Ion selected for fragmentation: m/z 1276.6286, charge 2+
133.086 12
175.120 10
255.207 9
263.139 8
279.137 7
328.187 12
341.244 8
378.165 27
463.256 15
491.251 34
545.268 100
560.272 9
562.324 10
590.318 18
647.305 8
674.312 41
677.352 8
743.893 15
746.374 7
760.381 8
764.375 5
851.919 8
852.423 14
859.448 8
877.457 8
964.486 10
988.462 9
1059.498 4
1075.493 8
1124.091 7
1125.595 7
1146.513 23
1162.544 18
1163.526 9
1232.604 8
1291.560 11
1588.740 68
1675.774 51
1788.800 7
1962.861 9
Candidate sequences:
- YVDLVSSLSPSLESSSQVEPGTDR: 0.99
Mods: none
Mass error: +5.4 ppm
Backbone bonds with an ion: 15 of 23
Protein match: Enoyl-CoA delta isomerase 2 (ECI2, O75521)
Labelled peaks:
- y1, 175.12
- b2, 263.14
- internal VDL, 328.19
- b3, 378.17
- a4, 463.26
- b4, 491.25
- y5, 545.27
- a5, 562.32
- b5, 590.32
- y6, 674.31
- b6, 677.35
- b7-H2O, 746.37
- b7, 764.38
- b8-H2O, 859.45
- b8, 877.46
- b9, 964.49
- y9, 988.46
- y10, 1075.49
- y11, 1162.54
- y12, 1291.56
- y15, 1588.74
- y16, 1675.77

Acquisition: The sample derives from Homo sapiens. Recorded for this sample: extract: multidrug inhibitor bead kinase enrichment; method: 2 m monolithic silica-C18 column, Q Exactive. Fragmentation was done with HCD.